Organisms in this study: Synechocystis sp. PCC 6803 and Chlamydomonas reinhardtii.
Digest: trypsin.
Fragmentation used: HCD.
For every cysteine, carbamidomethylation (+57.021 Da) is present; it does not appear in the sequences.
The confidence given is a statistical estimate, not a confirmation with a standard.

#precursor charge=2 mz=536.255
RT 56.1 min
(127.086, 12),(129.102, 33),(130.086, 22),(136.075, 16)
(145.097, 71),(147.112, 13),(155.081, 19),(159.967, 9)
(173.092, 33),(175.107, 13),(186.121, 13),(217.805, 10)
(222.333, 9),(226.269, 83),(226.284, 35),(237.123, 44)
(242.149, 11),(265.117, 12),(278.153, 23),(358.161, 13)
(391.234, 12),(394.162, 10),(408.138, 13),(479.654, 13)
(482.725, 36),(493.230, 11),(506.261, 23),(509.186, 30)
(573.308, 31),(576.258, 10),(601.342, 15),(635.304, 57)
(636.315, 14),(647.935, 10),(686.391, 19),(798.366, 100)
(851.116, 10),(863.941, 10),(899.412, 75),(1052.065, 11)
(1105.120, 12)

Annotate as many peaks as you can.
129.102: y1-H2O
130.086: y1-NH3
136.075: imm Y
145.097: a2
147.112: y1
155.081: b2-H2O
173.092: b2
237.123: internal-TY-CO
265.117: internal-TY
278.153: y2
358.161: internal-EDI
391.234: y3
394.162: internal-TYE
408.138: internal-YED
506.261: y4
509.186: internal-TYED
635.304: y5
798.366: y6
899.412: y7

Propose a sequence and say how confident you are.
ATTYEDIMK
Estimated confidence: confident, 99%

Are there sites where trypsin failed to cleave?
Missed sites: 0.

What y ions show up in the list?
y1, y2, y3, y4, y5, y6 and y7.